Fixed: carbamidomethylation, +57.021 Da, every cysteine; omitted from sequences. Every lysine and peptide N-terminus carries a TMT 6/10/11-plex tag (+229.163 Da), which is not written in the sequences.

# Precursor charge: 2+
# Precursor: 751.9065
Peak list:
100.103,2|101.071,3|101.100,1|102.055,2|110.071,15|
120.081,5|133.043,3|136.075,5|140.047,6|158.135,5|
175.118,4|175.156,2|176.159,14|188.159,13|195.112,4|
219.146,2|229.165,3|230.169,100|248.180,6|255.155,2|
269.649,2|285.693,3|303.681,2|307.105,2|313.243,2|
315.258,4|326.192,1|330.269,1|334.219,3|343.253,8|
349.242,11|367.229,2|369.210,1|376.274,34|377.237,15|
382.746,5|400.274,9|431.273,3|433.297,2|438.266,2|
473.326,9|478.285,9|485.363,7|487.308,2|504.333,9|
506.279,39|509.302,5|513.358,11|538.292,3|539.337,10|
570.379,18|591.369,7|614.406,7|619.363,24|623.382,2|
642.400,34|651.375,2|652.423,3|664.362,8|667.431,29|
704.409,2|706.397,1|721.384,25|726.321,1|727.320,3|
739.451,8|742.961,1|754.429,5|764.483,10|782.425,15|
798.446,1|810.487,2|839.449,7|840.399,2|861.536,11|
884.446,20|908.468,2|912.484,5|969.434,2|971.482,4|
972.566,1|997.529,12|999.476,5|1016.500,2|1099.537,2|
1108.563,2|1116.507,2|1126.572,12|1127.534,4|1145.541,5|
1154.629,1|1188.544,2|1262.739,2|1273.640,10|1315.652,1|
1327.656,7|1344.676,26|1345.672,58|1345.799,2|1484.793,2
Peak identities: 376.274 (y1), 504.333 (y2), 664.362 (y3), 721.384 (y4), 884.446 (y5), 997.529 (y6), 1126.572 (y7), 377.237 (b1), 506.279 (b2), 619.363 (b3), 782.425 (b4), 839.449 (b5), 999.476 (b6), 1127.534 (b7), 487.308 (y2-NH3), 1108.563 (y7-H2O), 349.242 (a1), 478.285 (a2), 591.369 (a3), 754.429 (a4), 971.482 (a6), 1099.537 (a7), 101.071 (imm. Q), 102.055 (imm. E), 120.081 (imm. F), 133.043 (imm. C(cam)), 136.075 (imm. Y), 230.169 (tag ion)
Candidate: FELYGCQK (prob. 0.99)
Modified residues: only the fixed ones
Formula: C63[13C]8H109N13[15N]2O18S
Calculated monoisotopic mass: 1501.8005 Da
Mass error: -1.4 ppm
Explained intensity: 47%
Cleavages seen: 7 of 7
Protein match: Macrophage mannose receptor 1-like (NEMVEDRAFT_v1g196785, A7RGD7)
Protein's organism: Nematostella vectensis
Observed mass: 1501.798 Da

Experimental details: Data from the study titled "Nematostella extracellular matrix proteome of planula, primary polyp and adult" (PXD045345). The sample was prepared from Nematostella vectensis. Protease: trypsin. Instrument for these spectra: Q Exactive.